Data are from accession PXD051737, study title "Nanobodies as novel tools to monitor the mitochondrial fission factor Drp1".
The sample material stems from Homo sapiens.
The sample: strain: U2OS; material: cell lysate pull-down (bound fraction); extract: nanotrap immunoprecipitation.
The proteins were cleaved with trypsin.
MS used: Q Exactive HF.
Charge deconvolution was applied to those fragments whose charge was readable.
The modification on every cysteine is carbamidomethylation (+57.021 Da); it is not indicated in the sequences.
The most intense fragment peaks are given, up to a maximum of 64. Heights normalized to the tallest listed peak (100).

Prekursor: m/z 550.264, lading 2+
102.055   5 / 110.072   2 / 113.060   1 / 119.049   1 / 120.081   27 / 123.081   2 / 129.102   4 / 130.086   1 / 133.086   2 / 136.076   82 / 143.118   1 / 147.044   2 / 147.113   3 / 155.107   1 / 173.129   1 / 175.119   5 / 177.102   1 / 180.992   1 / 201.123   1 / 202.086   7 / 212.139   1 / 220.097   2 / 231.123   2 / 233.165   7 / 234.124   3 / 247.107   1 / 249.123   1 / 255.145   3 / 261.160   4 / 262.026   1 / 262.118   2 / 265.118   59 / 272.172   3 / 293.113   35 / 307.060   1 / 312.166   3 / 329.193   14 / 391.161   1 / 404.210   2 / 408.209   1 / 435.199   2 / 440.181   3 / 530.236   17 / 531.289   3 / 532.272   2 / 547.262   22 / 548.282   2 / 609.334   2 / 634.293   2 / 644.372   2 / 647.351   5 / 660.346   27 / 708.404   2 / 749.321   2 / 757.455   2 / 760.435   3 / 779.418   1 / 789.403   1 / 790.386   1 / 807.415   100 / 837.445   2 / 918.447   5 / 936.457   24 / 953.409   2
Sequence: YEFLW[Dioxidation]GPR
Estimated confidence: very likely
Mods: dioxidation on W5 | Theoretical neutral mass: 1098.5134 Da | Explained intensity: 84% | Bond coverage: 7 of 7
Fragment matches: y1 at 175.119, y2 at 272.172, y3 at 329.193, y4 at 547.262, y5 at 660.346, y6 at 807.415, y6 2+ at 404.210, y7 at 936.457, b2 at 293.113, b3 at 440.181, y2-NH3 at 255.145, y3-NH3 at 312.166, y4-NH3 at 530.236, y6-NH3 at 790.386, y7-H2O at 918.447, a2 at 265.118, internal FL-CO at 233.165, internal FL at 261.160, imm E at 102.055, imm F at 120.081, imm Y at 136.076